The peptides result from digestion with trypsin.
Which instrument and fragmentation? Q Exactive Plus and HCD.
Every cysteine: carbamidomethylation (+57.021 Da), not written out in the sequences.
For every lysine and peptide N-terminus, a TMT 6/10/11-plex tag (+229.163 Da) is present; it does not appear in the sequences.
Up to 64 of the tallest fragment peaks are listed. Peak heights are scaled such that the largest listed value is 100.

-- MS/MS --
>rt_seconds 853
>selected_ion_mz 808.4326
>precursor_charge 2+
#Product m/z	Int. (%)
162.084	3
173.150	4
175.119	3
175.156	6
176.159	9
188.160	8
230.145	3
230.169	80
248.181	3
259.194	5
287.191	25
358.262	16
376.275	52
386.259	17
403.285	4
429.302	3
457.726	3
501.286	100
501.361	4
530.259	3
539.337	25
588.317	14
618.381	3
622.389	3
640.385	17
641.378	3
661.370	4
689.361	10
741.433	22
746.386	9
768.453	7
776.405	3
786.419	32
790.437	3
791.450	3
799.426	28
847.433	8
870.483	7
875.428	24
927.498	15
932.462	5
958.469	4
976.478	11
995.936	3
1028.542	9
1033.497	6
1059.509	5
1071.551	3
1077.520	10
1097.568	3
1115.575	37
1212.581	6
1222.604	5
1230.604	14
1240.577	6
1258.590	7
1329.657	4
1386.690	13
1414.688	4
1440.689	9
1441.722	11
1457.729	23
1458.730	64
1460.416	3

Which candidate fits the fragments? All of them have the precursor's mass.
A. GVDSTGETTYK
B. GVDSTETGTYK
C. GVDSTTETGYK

A
Looking at matched b and y ions, we get 19 for A, 16 for B and 14 for C.

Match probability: 0.99
Assigned peaks:
  501.29 b3
  230.17 cleaved tag
  376.28 y1
  1115.58 y8
  799.43 parent-H2O 2+
  287.19 b1
  539.34 y2
  875.43 b7
  741.43 y4
  640.39 y3
  386.26 b2
  358.26 a2
  927.50 y6
  588.32 b4
  1230.60 y9
  976.48 b8
  689.36 b5
  1077.52 b9
  1028.54 y7
  746.39 b6
  847.43 a7
  1212.58 y9-H2O
  1240.58 b10
  1059.51 b9-H2O
  259.19 a1
  661.37 a5
  958.47 b8-H2O
  1329.66 y10
  1097.57 y8-H2O